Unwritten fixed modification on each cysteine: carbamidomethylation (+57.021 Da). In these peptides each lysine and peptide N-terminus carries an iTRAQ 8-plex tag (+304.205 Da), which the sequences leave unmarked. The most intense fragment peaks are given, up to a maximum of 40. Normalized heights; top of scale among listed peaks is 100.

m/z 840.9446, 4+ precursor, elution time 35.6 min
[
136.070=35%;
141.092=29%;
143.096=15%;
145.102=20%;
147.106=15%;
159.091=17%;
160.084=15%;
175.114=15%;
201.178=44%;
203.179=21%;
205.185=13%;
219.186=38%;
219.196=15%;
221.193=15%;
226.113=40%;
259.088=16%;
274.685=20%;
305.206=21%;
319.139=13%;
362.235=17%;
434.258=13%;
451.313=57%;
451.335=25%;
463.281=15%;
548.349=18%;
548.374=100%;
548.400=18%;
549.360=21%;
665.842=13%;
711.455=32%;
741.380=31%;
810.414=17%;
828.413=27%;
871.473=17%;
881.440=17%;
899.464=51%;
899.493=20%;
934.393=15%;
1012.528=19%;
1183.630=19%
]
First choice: GTYDSAIGNFGIPQYGGSM(ox)AGSVVYPK
Confidence: good
PTMs: oxidation on M19
Elemental formula: C137[13C]14H230N36[15N]2O46S
Calculated monoisotopic mass: 3359.6958 Da
Share of listed intensity explained: 32%
Bond coverage: 7 of 26
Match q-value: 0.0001
Precursor neutral mass: 3359.749 Da
Fragment annotation: 451.313: y1+ | 548.374: y2+ | 274.685: y2++ | 362.235: b1+ | 463.281: b2+ | 741.380: b4+ | 828.413: b5+ | 1012.528: b7+ | 881.440: b6-H2O+ | 319.139: int. GNF

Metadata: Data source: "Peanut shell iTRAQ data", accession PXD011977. Sample from Arachis hypogaea. Conditions of this sample: run type: fraction series; material: shell; extract: high-pH reversed-phase peptide fraction; itraq channels: mixed treatment conditions. Digestion: trypsin. The instrument in this experiment was TripleTOF 5600.